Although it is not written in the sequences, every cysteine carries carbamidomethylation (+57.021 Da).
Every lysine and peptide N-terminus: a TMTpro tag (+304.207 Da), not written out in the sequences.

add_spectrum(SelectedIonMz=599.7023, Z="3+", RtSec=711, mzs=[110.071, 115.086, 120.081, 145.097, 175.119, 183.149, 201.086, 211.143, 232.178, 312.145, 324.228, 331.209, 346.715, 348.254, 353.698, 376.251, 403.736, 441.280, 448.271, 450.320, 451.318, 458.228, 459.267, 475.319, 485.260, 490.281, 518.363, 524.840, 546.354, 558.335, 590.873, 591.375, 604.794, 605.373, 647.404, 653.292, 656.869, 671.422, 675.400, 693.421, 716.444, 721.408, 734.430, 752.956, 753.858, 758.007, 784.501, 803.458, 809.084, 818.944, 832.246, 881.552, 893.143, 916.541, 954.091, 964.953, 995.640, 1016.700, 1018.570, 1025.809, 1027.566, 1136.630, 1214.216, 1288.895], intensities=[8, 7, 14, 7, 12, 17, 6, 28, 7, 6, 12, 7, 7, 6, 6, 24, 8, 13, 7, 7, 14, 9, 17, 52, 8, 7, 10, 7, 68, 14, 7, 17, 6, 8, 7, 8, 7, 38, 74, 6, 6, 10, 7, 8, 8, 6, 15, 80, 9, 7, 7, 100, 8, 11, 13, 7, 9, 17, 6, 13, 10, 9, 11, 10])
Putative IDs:
- AVAEQIPLLVQGVR, 99%
Modified residues: only the fixed ones; Chemical formula: C75[13C]7H142N20[15N]2O22; Calculated monoisotopic mass: 1796.0845 Da; Error: +0.3 ppm; Bonds covered: 12 of 13; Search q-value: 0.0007; From protein: Talin-1 (TLN1, Q9Y490); Protein's organism: Homo sapiens; Neutral mass: 1796.085 Da
Peak assignments: 175.119 y1+; 331.209 y3+; 459.267 y4+; 558.335 y5+; 671.422 y6+; 784.501 y7+; 881.552 y8+; 441.280 y8++; 376.251 b1+; 475.319 b2+; 546.354 b3+; 675.400 b4+; 803.458 b5+; 916.541 b6+; 348.254 a1+; 518.363 a3+; 647.404 a4+; 183.149 internal IP-CO; 201.086 internal AE; 211.143 internal IP; 324.228 internal IPL

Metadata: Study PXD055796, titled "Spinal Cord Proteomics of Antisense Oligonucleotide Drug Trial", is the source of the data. Organism of origin: Homo sapiens. The sample: run type: fraction series; material: spinal cord tissue; extract: high-pH reversed-phase peptide fraction; fraction: 23. Protein cleavage by trypsin. Data were collected with HCD fragmentation on Orbitrap Astral.